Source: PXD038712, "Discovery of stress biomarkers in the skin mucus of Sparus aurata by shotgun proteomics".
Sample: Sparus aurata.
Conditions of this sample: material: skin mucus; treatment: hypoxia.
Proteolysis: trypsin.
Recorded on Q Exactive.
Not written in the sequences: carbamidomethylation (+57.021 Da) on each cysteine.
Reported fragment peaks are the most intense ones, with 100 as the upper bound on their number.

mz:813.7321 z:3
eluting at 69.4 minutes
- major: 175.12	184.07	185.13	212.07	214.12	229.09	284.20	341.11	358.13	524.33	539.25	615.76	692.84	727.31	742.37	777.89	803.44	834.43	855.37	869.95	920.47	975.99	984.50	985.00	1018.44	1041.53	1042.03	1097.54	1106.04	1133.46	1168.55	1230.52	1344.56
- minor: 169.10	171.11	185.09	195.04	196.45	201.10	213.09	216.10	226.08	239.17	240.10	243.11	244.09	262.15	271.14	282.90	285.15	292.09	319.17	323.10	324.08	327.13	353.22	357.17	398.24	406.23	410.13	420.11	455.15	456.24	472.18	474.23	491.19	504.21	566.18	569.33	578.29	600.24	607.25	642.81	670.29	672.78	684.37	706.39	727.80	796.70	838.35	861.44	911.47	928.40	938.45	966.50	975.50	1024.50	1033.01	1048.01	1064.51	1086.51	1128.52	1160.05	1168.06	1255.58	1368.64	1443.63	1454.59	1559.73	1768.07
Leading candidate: NNENQTALAVTQAECRDVLHR
Posterior probability: 0.99
Close rivals: none found
Modified residues: only the fixed ones
Calculated mass: 2438.1721 Da
Share of listed intensity explained: 55%
Bond coverage: 13 of 20
Peaks accounted for: {"y1": 175.12, "y4": 524.33, "y9^2": 578.29, "y11^2": 692.84, "y12^2": 742.37, "y13^2": 777.89, "y14^2": 834.43, "y15^2": 869.95, "y16^2": 920.47, "y17^2": 984.50, "y18^2": 1041.53, "y19^2": 1106.04, "b2": 229.09, "b3": 358.13, "b4": 472.18, "b5": 600.24, "b19^2": 1064.51, "y7-NH3": 938.45, "y15-NH3^2": 861.44, "y16-H2O^2": 911.47, "y17-H2O^2": 975.50, "y17-NH3^2": 975.99, "y18-NH3^2": 1033.01, "y19-NH3^2": 1097.54, "b2-NH3": 212.07, "b3-NH3": 341.11, "b4-NH3": 455.15, "a2": 201.10, "internal-AV": 171.11, "internal-AL": 185.13, "internal-NE-CO": 216.10, "internal-NE-H2O": 226.08, "internal-NQ": 243.11, "internal-NE": 244.09, "internal-LAV": 284.20, "y17^2 isotope": 985.00, "y18^2 isotope": 1042.03}